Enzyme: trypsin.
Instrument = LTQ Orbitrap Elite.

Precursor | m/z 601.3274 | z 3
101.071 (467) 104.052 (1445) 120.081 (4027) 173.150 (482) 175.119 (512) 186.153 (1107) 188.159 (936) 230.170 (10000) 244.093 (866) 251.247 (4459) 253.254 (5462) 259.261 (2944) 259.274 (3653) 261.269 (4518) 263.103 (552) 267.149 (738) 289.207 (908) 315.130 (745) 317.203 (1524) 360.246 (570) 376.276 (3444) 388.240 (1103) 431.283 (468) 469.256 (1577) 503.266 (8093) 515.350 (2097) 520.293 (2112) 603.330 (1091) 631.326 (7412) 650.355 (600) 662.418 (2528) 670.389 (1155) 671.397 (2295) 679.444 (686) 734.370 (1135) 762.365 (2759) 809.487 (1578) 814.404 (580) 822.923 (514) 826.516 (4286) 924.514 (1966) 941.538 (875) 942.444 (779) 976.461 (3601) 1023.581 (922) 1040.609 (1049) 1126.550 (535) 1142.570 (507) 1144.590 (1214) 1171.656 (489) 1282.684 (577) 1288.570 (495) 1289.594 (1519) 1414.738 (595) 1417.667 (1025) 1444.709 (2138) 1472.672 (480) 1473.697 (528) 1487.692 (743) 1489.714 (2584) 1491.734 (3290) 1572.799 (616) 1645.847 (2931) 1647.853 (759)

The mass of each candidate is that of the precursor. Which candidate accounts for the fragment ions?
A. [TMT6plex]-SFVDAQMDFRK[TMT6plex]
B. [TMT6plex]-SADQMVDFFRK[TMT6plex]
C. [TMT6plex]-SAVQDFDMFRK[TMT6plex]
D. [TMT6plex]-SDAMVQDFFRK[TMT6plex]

B: [TMT6plex]-SADQMVDFFRK[TMT6plex].

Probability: 0.99
Peaks accounted for: imm(Q) 101.071; imm(M) 104.052; imm(F) 120.081; cleaved tag 230.170; internal DQ 244.093; internal DF 263.103; a(1) 289.207; internal ADQ 315.130; b(1) 317.203; a(2) 360.246; y(1) 376.276; b(2) 388.240; b(3) 503.266; y(2)-17 515.350; a(4) 603.330; b(4) 631.326; y(8)^2 650.355; y(3)-17 662.418; y(3) 679.444; a(5) 734.370; b(5) 762.365; y(4)-17 809.487; y(4) 826.516; y(5)-17 924.514; y(5) 941.538; b(7) 976.461; y(6)-17 1023.581; y(6) 1040.609; y(7) 1171.656; y(8)-17 1282.684; y(9) 1414.738